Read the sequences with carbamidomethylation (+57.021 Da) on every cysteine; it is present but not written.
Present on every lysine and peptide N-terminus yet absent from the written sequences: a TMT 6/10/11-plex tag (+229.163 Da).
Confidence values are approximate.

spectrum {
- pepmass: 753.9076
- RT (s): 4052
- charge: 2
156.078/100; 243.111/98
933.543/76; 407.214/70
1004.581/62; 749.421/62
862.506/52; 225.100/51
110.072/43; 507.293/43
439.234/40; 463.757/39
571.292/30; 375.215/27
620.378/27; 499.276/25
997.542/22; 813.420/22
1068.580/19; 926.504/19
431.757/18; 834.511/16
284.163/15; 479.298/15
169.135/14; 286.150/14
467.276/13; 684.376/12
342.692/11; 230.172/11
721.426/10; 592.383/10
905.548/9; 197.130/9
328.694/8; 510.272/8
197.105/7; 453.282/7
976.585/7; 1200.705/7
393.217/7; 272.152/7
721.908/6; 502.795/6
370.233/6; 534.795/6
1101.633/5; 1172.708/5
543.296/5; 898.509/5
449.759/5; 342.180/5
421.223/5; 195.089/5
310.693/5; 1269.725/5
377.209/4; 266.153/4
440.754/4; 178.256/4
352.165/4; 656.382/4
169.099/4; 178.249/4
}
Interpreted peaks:
* 156.078 = y1
* 243.111 = y2
* 933.543 = b7-CH4SO
* 1004.581 = b8-CH4SO
* 749.421 = b5-CH4SO
* 862.506 = b6-CH4SO
* 225.100 = y2-H2O
* 110.072 = imm(H)
* 507.293 = b3-CH4SO
* 439.234 = y4
* 463.757 = b6++
* 571.292 = b3
* 620.378 = b4-CH4SO
* 499.276 = b7++
* 997.542 = b7
* 813.420 = b5
* 1068.580 = b8
* 926.504 = b6
* 284.163 = internal-PVS
* 169.135 = internal-PV-CO
* 684.376 = b4
* 230.172 = whole tag
* 197.130 = internal-PV
* 510.272 = y5
* 1200.705 = b10-CH4SO
* 721.908 = p-CH4SO++
* 370.233 = b2-CH4SO
* 534.795 = b8++
* 1101.633 = b9-CH4SO
* 543.296 = a3
* 898.509 = a6
* 342.180 = y3
* 421.223 = y4-H2O
* 195.089 = internal-GH
* 377.209 = b1
* 266.153 = internal-PVS-H2O
* 656.382 = a4
* 169.099 = internal-AP
Rank 1: M[+15.9949]GHIELAAPVSH
Match probability: 99%
Modified residues: oxidation on M1
Formula: C63[13C]4H108N17[15N]O19S
Theoretical neutral mass: 1505.7863 Da
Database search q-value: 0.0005
Source protein: DNA-directed RNA polymerase subunit beta' (rpoC, Q250N9)
Residues: 98-109
Taxon: Desulfitobacterium hafniense

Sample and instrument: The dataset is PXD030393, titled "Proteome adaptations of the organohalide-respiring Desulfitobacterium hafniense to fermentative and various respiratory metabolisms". The biological material was derived from Desulfitobacterium hafniense DCB-2. Experimental condition: strain: DCB-2; material: cells; extract: OFF-Gel peptide fraction; fraction: 08. Protease: trypsin. Fragmentation: HCD; instrument: Orbitrap Fusion Lumos.